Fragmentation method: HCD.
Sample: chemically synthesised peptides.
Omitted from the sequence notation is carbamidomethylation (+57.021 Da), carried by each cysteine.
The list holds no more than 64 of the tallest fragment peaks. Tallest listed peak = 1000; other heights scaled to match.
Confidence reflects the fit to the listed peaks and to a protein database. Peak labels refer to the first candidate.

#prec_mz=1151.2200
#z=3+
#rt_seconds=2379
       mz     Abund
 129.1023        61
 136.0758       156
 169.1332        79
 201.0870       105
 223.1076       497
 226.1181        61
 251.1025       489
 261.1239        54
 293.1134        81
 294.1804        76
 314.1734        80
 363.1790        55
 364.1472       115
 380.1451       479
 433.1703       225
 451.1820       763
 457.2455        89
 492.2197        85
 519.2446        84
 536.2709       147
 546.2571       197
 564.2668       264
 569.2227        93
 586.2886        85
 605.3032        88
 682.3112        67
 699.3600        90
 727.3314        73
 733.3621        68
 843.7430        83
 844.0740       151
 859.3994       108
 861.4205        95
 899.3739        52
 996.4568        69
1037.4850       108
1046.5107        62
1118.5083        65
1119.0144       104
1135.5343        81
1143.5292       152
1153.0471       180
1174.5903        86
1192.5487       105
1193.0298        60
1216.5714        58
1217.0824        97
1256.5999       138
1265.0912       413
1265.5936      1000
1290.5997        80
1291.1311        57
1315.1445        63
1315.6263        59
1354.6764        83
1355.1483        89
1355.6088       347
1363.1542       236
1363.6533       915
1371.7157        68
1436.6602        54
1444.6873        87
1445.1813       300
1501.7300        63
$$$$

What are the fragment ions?
294.1804,y2 +FK
457.2455,y3 +Y
586.2886,y4 +E
699.3600,y5 +L
859.3994,y6 +C
996.4568,y7 +H
1143.5292,y8 +F
1355.6088,y10 +PD
1216.5714,y19++
1265.0912,y20++ +P
1363.1542,y22++ +PV
1444.6873,y23++ +Y
251.1025,b2 +SY
380.1451,b3 +E
451.1820,b4 +A
564.2668,b5 +L
727.3314,b6 +Y
129.1023,y1-H2O
733.3621,y11-H2O++
1256.5999,y20-NH3++
433.1703,b4-H2O
546.2571,b5-H2O
223.1076,a2
536.2709,a5
201.0870,internal EA
226.1181,internal PQ
261.1239,internal YP
293.1134,internal YE
314.1734,internal EAL
363.1790,internal PQH
364.1472,internal YEA
492.2197,internal PQHE
605.3032,internal PQHEL
136.0758,imm Y
1217.0824,y19++ isotope
1265.5936,y20++ isotope

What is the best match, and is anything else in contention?
SYEALYPVPQHELQQGQKPDFHCLEYFK, secure, 99%

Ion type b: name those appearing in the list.
b2, b3, b4, b5 and b6.

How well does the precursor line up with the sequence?
The calculated m/z comes out at 1151.2187, for an error of +1.1 ppm.